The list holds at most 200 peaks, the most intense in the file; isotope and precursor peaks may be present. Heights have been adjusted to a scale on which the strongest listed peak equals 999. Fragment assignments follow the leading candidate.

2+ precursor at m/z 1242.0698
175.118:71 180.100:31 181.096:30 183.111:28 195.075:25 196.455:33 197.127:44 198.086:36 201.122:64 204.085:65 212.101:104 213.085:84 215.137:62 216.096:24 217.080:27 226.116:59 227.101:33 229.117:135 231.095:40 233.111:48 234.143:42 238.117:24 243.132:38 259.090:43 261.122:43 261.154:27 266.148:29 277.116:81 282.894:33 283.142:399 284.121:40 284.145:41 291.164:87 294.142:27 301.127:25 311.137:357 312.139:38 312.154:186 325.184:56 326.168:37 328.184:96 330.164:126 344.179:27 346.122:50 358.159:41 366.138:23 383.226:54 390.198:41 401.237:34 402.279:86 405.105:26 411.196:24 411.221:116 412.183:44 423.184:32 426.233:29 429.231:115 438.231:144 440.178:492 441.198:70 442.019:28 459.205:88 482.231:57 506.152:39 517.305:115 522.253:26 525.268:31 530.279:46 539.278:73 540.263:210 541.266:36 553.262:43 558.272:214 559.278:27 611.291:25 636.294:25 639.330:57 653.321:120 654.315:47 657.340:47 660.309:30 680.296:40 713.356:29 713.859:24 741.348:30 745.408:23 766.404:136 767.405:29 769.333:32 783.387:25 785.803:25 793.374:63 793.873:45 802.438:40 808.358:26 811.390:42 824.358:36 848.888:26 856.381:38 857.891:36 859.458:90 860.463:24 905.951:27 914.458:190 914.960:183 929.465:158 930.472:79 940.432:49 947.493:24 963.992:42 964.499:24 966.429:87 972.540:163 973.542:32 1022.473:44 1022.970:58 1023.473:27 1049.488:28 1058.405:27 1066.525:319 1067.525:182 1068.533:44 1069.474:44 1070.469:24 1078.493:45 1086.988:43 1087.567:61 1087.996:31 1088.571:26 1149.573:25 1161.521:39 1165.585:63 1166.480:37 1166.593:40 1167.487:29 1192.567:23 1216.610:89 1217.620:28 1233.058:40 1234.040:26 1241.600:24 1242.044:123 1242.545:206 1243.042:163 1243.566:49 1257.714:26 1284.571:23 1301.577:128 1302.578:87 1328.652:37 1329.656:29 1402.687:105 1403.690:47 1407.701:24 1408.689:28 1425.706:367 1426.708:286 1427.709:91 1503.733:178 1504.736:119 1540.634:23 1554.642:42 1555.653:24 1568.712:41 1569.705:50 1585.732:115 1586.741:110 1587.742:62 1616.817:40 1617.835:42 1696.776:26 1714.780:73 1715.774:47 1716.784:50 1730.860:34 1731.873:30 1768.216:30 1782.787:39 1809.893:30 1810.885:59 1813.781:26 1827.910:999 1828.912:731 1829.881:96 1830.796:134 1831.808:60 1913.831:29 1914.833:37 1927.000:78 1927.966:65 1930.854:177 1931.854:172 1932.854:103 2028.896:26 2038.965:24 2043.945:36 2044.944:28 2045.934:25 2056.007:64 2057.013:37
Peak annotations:
* 234.143 = y2
* 283.142 = a2
* 284.145 = a2 isotope
* 291.164 = y3
* 311.137 = b2
* 312.139 = b2 isotope
* 326.168 = int(EIT-18)
* 344.179 = int(EIT)
* 346.122 = int(TDE)
* 390.198 = int(FEI)
* 405.105 = int(DEC[Carbamidomethyl])
* 412.183 = a3
* 438.231 = y4
* 440.178 = b3
* 459.205 = int(EITD)
* 506.152 = int(TDEC[Carbamidomethyl])
* 522.253 = y5-17
* 525.268 = a4
* 539.278 = y5
* 553.262 = b4
* 636.294 = b5-18
* 653.321 = y6
* 654.315 = b5
* 660.309 = int(PYVHY)
* 713.356 = y12^2
* 713.859 = y12^2 isotope
* 766.404 = y7
* 767.405 = y7 isotope
* 769.333 = b6
* 793.374 = y13^2
* 793.873 = y13^2 isotope
* 848.888 = y14-18^2
* 857.891 = y14^2
* 929.465 = y8
* 930.472 = y8 isotope
* 1022.473 = y17^2
* 1022.970 = y17^2 isotope
* 1023.473 = y17^2 2nd isotope
* 1049.488 = y9-17
* 1058.405 = b8
* 1066.525 = y9
* 1067.525 = y9 isotope
* 1068.533 = y9 2nd isotope
* 1086.988 = y18^2
* 1165.585 = y10
* 1166.593 = y10 isotope
* 1233.058 = parent-18^2
* 1328.652 = y11
* 1329.656 = y11 isotope
* 1407.701 = y12-18
* 1408.689 = y12-17
* 1425.706 = y12
* 1426.708 = y12 isotope
* 1427.709 = y12 2nd isotope
* 1554.642 = b12
* 1555.653 = b12 isotope
* 1568.712 = y13-17
* 1569.705 = y13-17 isotope
* 1585.732 = y13
* 1586.741 = y13 isotope
* 1587.742 = y13 2nd isotope
* 1696.776 = y14-18
* 1714.780 = y14
* 1715.774 = y14 isotope
* 1716.784 = y14 2nd isotope
* 1830.796 = b14
* 1831.808 = b14 isotope
* 1913.831 = y16-17
* 1914.833 = y16-17 isotope
* 1930.854 = y16
* 1931.854 = y16 isotope
* 1932.854 = y16 2nd isotope
* 2043.945 = y17
* 2044.944 = y17 isotope
* 2045.934 = y17 2nd isotope
Possible identities:
1. YFEITDEC[Carbamidomethyl]PYVHYLNTFGSK | 99%
Mods: carbamidomethylation on C8
Chemical formula: C115H159N25O35S
Error: +4.0 ppm
Share of listed intensity explained: 41%
Bond coverage: 17 of 19
Protein match: Coronin (CORO1C, A0A671X2Y6)
Protein positions: 993-1012
Order not fixed by the main ion series: Y1-F2, S19-K20
Apparently also in the isolation window: ETVVEVPNITWEDIGGLDDVKR [z=2] - y1 175.118, b2 231.095, b3 330.164, y3 402.279, b4 429.231, y4 517.305, b5 558.272, b6 657.340, y7 802.438, y8 859.458, y9 972.540, y10 1087.567, y11 1216.610, y12 1402.687, y13 1503.733, y14 1616.817, y15 1730.860, y16 1827.910, y18 2056.007

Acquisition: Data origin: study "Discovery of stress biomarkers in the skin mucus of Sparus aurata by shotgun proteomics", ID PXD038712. Origin (species): Sparus aurata. Conditions of this sample: material: skin mucus; treatment: hypoxia. Digestion was done with trypsin. Recorded on Q Exactive.